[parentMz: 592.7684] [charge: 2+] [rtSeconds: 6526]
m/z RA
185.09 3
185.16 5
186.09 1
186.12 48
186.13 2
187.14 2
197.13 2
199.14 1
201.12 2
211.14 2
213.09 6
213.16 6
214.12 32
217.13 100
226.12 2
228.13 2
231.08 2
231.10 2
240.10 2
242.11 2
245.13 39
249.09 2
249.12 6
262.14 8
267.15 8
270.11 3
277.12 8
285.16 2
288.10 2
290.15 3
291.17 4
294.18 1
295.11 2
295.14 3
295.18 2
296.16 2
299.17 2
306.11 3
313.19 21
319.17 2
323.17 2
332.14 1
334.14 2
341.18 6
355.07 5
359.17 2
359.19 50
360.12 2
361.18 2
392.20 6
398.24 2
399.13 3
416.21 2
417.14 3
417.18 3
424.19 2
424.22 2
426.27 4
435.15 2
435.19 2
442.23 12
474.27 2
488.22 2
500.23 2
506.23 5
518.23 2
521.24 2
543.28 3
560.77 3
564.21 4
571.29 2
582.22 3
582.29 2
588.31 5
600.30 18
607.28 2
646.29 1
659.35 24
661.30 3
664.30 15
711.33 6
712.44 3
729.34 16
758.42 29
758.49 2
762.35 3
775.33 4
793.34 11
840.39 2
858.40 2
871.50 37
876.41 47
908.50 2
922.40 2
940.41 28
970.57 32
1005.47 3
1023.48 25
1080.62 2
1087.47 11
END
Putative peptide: PFFEGTM[Oxidation]PDK
Reliability: secure
Mods: oxidation on M7
Precursor mass error: +0.2 ppm
Matched intensity: 53%
From protein: Transketolase, N-terminal subunit (CT0963, Q8KDT1)
Protein positions: 266-275
Observed mass: 1183.522 Da
Specificity: one end was not made by the enzyme
Ion assignments:
ion	m/z
a2	217.13
y3	359.19
y8-CH4SO	876.41
b2	245.13
y8	940.41
y9-CH4SO	1023.48
y6-CH4SO	600.30
y7-CH4SO	729.34
y6	664.30
y4-CH4SO	442.23
y9	1087.47
y7	793.34
y2	262.14
y3-H2O	341.18
b3	392.20
y4	506.23
y7-H2O	775.33
b7-CH4SO	762.35
b6-H2O	661.30
y5-CH4SO	543.28
parent-CH4SO^2+	560.77
internal-GTM[Oxidation]	306.11
internal-FEG	334.14
b4	521.24
y4-H2O	488.22
y8-H2O	922.40
internal-M[Oxidation]PD	360.12
internal-GTM[Oxidation]-H2O	288.10
y5	607.28
internal-EGTM[Oxidation]	435.15
internal-FEGT	435.19
internal-FFE	424.19
y6-H2O	646.29

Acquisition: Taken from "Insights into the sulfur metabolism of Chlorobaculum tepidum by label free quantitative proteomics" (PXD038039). Material from Chlorobaculum tepidum TLS was analysed. The sample: material: whole cell lysate; time: 20 hours post incubation. enzyme=trypsin. Peptides were fragmented with HCD.